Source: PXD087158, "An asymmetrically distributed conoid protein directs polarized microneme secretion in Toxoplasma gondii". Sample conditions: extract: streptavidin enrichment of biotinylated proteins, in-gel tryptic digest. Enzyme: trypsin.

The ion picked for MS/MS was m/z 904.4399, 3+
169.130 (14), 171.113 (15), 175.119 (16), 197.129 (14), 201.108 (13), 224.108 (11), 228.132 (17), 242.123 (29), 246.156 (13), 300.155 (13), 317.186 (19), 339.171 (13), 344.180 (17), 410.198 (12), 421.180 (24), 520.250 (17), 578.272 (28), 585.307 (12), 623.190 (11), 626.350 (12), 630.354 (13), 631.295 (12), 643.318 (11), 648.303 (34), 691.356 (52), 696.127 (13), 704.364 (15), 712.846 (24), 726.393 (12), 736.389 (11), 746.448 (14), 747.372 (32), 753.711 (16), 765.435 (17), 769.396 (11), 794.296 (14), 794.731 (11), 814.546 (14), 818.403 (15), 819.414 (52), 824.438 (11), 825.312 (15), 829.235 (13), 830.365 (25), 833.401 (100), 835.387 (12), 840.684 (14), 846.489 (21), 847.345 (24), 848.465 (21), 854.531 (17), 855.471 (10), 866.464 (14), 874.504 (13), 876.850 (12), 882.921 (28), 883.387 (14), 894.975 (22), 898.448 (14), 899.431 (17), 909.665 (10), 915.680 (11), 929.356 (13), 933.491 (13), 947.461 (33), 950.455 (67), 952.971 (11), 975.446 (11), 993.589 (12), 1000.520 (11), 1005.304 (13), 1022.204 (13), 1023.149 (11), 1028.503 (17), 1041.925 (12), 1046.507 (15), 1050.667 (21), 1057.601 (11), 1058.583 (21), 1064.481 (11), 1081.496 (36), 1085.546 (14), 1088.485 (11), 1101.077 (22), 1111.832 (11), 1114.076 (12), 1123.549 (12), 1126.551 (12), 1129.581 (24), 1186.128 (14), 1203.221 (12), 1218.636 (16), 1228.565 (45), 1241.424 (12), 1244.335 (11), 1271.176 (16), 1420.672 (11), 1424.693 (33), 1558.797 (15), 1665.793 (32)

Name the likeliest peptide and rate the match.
{"GAYEQVVAEVPGSPVFMMQLC(cam)TAAR": "high"}

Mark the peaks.
175.119 (y1), 246.156 (y2), 578.272 (y5), 691.356 (y6), 819.414 (y7), 950.455 (y8), 1081.496 (y9), 1228.565 (y10), 1424.693 (y12), 712.846 (y12²⁺), 1665.793 (y15), 833.401 (y15²⁺), 648.303 (b6), 747.372 (b7), 818.403 (b8), 1046.507 (b10), 1028.503 (b10-H2O), 1126.551 (b11-NH3), 171.113 (int VA), 197.129 (int VP), 300.155 (int VAE), 585.307 (int PGSPVF)

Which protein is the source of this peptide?
Acetyl-CoA carboxylase ACC1 (ACC1, S8FE00), residues 548 to 572.

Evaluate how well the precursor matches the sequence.
Taking 904.4378 as the calculated m/z, the error equals +2.3 ppm.